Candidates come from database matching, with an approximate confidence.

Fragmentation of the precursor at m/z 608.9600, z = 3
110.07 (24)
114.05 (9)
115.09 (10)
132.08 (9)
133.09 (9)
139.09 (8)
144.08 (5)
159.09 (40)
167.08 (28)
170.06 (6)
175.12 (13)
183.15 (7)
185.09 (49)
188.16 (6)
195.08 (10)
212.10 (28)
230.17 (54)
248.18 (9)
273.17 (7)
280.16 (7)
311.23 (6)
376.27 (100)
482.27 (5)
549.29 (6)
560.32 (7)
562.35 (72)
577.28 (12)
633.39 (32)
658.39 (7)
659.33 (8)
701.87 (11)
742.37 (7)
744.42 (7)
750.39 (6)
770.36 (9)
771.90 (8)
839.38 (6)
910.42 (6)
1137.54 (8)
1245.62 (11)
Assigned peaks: b1 (114.05), imm(W) (159.09), b2-H2O (167.08), b2 (185.09), tag ion (230.17), y2-NH3++ (273.17), y1 (376.27), int(PLRD) (482.27), y2 (562.35), y3 (633.39), y9++ (701.87), y4-NH3 (744.42), int(PLRDC[Carbamidomethyl]Q) (770.36), y11-H3PO4++ (771.90)
Candidate peptides:
- [Acetyl]-AAAS[Phospho]PLRDC[Carbamidomethyl]QAWK[TMT6plex] (confidence 0.99)
Calculated mass: 1823.8593 Da; Explained intensity: 64%; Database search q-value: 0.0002; Source protein: Tetratricopeptide repeat protein 38 (TTC38, Q5R3I4); Protein's organism: Homo sapiens; Precursor neutral mass: 1823.858 Da

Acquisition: The sample comes from Homo sapiens. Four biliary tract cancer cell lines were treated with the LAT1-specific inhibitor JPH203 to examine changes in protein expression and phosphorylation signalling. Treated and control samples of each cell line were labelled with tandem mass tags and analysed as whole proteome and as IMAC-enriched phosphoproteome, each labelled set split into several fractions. Conditions of this sample: strain: KKU-100; material: biliary tract cancer cells; extract: IMAC phosphopeptide enrichment. Digestion of the proteins employed trypsin. Measurements were performed with Q Exactive as the instrument.